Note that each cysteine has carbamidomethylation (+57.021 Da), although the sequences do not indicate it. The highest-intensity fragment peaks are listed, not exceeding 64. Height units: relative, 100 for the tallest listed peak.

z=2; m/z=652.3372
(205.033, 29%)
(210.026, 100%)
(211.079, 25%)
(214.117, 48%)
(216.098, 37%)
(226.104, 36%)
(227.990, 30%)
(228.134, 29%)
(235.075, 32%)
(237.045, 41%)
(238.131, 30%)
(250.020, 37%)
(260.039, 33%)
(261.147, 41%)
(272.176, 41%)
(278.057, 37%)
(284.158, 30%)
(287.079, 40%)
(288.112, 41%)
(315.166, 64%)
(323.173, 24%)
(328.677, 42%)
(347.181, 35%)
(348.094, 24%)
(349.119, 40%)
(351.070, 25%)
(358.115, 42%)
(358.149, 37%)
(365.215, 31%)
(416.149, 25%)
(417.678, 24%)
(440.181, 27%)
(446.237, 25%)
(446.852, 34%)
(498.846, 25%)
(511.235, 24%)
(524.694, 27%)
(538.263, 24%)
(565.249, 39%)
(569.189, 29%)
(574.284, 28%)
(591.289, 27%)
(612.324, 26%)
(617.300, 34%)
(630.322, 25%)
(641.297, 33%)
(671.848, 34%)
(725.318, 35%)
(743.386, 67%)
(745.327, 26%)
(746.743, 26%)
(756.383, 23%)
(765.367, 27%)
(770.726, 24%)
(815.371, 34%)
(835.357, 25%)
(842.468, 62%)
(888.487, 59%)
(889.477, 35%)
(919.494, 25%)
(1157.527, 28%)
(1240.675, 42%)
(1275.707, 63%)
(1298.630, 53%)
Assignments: [(272.176, "y2 +PR"), (842.468, "y7"), (235.075, "b2 +SM[Oxidation]"), (349.119, "b3 +N"), (815.371, "b7-17")]
Likeliest peptide: SM[Oxidation]NLLQELSPR
Assignment confidence: 90%
Formula: C54H94N16O19S | Calculated mass: 1302.6602 Da | Precursor mass error: -0.3 ppm | Share of listed intensity explained: 9% | From protein: Large ribosomal subunit protein mL40 (MRPL28, P36527) | Precursor neutral mass: 1302.660 Da

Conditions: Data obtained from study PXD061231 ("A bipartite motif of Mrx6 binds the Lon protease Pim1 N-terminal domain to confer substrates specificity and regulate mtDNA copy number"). The sample was prepared from Saccharomyces cerevisiae. Sample details: material: mitochondria. Proteins were subjected to digestion with trypsin. Which instrument? impact II. Note that fragments of known charge are reported as if singly charged.